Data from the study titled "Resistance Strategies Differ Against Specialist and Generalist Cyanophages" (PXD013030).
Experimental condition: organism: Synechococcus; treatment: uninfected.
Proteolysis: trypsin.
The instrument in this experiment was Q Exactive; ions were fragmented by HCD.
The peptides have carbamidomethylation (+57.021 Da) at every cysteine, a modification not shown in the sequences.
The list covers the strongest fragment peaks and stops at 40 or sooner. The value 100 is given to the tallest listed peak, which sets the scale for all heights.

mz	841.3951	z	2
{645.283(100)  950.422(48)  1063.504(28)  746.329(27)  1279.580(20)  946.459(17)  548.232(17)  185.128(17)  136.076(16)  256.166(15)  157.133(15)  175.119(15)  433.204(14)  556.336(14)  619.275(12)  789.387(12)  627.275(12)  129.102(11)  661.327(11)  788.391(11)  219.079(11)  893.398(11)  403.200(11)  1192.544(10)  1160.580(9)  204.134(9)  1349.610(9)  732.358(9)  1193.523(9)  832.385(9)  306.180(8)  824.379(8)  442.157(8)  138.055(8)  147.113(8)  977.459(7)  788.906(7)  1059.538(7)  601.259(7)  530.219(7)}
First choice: AIAM[Oxidation]SELGFTPN[Deamidated]NDGK
Posterior probability: 85%
Not ruled out: none found
Share of listed intensity explained: 74%
Cleavages seen: 13 of 15
Observed mass: 1680.776 Da
Order not shown by the fragments: A1-I2, N13-D14
What each peak is: [(147.113, "y1"), (204.134, "y2"), (433.204, "y4"), (548.232, "y5"), (645.283, "y6"), (746.329, "y7"), (893.398, "y8"), (950.422, "y9"), (1063.504, "y10"), (1192.544, "y11"), (1279.580, "y12"), (185.128, "b2"), (256.166, "b3"), (403.200, "b4"), (619.275, "b6"), (732.358, "b7"), (789.387, "b8"), (129.102, "y1-H2O"), (530.219, "y5-H2O"), (627.275, "y6-H2O"), (601.259, "b6-H2O"), (157.133, "a2"), (832.385, "p-H2O++"), (219.079, "internal-AM[Oxidation]"), (442.157, "internal-PN[Deamidated]ND")]